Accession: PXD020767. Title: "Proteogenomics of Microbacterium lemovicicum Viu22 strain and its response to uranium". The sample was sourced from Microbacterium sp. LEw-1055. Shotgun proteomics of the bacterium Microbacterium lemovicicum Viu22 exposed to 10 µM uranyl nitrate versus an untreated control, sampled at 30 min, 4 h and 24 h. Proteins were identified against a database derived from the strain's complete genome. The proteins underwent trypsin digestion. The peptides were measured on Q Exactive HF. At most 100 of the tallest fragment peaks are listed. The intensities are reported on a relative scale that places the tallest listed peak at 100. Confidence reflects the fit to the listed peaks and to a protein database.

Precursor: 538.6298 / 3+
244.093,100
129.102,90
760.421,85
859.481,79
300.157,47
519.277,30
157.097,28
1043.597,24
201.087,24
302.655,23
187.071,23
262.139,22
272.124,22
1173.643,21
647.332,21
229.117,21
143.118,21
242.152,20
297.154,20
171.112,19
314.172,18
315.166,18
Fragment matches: 262.139 y_2 +DK, 519.277 y_4 +KE, 647.332 y_5 +Q, 760.421 y_6 +L, 859.481 y_7 +V, 1043.597 y_9 +AL, 157.097 b_2 +VG, 272.124 b_3 +D, 315.166 y_5-H2O++, 129.102 a_2, 143.118 internal-AV-CO, 171.112 internal-AV, 187.071 internal-DA, 201.087 internal-EA, 229.117 internal-VE, 242.152 internal-LQ, 244.093 internal-GDA, 300.157 internal-AVE, 314.172 internal-EAL
Interpretation: VGDAVEALVLQKEDK
Chance of being right: 99%
Mods: none
Explained intensity: 92%
Observed mass: 1612.868 Da
Order not fixed by the main ion series: V1-G2, A4-E6, A7-L8, K12-E13, D14-K15